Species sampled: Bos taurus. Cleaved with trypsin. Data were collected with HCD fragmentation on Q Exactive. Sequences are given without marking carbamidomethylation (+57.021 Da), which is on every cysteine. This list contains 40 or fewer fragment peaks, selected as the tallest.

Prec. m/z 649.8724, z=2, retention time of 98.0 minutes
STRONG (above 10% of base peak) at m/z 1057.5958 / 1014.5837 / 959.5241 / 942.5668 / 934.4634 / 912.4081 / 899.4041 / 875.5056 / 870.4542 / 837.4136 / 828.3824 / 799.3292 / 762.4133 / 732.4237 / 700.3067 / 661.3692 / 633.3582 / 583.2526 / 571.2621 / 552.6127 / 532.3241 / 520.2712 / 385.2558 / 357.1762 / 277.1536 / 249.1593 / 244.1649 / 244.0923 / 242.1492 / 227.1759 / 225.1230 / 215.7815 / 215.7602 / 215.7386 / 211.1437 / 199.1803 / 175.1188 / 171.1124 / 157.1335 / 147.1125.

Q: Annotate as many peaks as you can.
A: y9 1057.5958, y8 942.5668, b2 242.1492, y1 147.1125, y2 244.1649, b3 357.1762, y5 633.3582, y4 520.2712, b2-17 225.1230, y6 732.4237

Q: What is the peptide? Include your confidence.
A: LQDPLVLFEPK (prob. 0.99)

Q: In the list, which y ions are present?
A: y1, y2, y4, y5, y6, y8 and y9.

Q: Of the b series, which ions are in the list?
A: b2 and b3.